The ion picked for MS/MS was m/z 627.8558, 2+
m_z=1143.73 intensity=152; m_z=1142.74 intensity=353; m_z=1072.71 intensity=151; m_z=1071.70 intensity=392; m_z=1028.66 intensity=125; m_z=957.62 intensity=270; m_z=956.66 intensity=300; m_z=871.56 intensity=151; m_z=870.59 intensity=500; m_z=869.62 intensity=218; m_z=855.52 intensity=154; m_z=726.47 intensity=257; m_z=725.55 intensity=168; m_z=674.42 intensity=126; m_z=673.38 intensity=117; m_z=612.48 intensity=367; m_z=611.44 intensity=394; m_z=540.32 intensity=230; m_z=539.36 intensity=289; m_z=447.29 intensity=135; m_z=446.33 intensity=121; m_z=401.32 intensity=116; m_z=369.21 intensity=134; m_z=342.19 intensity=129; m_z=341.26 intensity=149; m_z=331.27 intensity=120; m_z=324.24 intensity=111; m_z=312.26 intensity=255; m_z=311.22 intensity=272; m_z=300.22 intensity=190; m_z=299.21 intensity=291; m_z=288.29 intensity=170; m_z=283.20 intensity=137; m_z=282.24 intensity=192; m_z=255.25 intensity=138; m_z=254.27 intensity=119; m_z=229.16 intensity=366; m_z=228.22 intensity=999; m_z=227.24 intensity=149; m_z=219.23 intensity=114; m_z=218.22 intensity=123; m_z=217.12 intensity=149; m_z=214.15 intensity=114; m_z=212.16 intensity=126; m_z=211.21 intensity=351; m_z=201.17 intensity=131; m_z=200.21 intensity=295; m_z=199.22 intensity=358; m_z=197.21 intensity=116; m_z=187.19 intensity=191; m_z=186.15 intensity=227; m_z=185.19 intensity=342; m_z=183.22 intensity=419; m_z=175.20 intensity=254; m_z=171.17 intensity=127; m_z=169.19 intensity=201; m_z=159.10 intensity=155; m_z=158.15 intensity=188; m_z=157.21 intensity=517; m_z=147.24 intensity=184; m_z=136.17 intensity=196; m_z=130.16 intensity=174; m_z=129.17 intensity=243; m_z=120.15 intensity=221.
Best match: LNASPVNIDIAK
Conf.: 0.99
PTMs: none; Formula: C55H95N15O18; Protein match: Uncharacterized protein LOC727239 (LOC727239, A0A7M7ML58); Taxon: Apis mellifera
Annotation:
228.22 b2+
211.21 b2-NH3+
956.66 y9+
299.21 b3+
129.17 y1-H2O+
869.62 y8+
282.24 b3-NH3+
147.24 y1+
369.21 b4-NH3+
446.33 y4+
331.27 y3+
673.38 y6+

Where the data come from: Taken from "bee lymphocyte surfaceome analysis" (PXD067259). The biological material was derived from Apis mellifera. The study maps the cell surface proteome (surfaceome) of honey bee hemocytes to catalogue proteins that mediate immune cell interactions. Hemocytes were shaved with trypsin to release surface peptides, which were analysed by shotgun proteomics alongside transcriptomics. Sample conditions: material: hemocytes; extract: cell-surface tryptic shaving peptides. Proteins were subjected to digestion with trypsin. These are HCD spectra acquired on Orbitrap Exploris 240. Fragments were measured at unit resolution, so match them within 0.5 m/z.